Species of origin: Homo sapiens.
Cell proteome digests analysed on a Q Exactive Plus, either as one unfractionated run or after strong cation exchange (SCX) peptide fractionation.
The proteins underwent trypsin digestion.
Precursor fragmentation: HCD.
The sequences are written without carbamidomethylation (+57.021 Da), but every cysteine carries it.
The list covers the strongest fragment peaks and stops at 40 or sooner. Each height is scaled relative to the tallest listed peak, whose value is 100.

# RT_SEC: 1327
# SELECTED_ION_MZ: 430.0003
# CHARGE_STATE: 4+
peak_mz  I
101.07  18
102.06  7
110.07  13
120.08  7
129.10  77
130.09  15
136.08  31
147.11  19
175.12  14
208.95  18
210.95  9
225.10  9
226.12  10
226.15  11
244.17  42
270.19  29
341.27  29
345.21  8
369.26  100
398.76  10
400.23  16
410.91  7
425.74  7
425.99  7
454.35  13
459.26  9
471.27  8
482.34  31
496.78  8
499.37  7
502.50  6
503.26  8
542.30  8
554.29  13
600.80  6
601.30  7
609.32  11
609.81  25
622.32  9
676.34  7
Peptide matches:
* RLVIQDKNKYNTPK | very high
PTMs: none
Monoisotopic mass: 1715.9683 Da
Error: +2.2 ppm
Backbone bonds with an ion: 10 of 13
Protein: Large ribosomal subunit protein uL18 (RPL5, P46777)
Organism: Homo sapiens
Order not shown by the fragments: R1-L2, K7-K9
Peak annotations:
ion	m/z
imm Q	101.07
y1-H2O	129.10
y1-NH3	130.09
imm Y	136.08
y1	147.11
y2-H2O	226.15
y2	244.17
b2	270.19
a3	341.27
y3	345.21
b3	369.26
parent-NH3^4+	425.74
parent-NH3^4+ isotope	425.99
a4	454.35
y4	459.26
b4	482.34
y8^2+	496.78
y9^2+	554.29
y10-H2O^2+	609.32
y10-NH3^2+	609.81
y5	622.32